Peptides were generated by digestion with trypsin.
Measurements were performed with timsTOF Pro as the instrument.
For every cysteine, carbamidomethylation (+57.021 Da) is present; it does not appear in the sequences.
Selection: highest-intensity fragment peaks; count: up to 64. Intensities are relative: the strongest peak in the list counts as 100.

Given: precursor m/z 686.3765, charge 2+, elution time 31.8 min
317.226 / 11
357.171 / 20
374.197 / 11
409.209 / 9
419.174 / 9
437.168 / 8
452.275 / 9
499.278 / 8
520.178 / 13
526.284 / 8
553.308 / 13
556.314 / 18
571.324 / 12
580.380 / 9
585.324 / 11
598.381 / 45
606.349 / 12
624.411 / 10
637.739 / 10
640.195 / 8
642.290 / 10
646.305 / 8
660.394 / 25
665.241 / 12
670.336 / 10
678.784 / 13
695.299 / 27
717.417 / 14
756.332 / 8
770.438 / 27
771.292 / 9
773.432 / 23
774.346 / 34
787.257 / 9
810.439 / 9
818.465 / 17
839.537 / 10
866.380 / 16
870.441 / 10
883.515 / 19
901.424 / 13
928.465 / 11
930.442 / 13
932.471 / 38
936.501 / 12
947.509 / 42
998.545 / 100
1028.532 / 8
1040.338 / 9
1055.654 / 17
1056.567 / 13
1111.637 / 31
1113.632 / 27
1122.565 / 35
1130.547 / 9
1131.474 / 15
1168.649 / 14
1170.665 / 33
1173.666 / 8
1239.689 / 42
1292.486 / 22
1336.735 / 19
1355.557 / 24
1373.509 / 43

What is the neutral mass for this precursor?
1370.738 Da, which is the difference m/z − 1.00728 multiplied by 2.

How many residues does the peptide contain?
Residue count: 14.

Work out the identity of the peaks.
b10: 998.545
b6: 598.381
b13: 1239.689
y8: 774.346
b11: 1111.637
b8: 770.438
y4-17: 357.171
b9: 883.515
b11^2: 556.314
b12: 1168.649
y10: 930.442
y4: 374.197
b6-18: 580.380
y12: 1130.547
y8-18: 756.332

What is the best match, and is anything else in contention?
KITVGVGDIDIGAN, 99%

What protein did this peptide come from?
Translationally-controlled tumor protein homolog (PDIGIT_LOCUS9633, A0A9W4XQ00), residues 73 to 86.

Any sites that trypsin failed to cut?
1 found, after K1.

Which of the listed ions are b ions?
b6, b8, b9, b10, b11, b12 and b13.

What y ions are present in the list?
y4, y8, y10 and y12.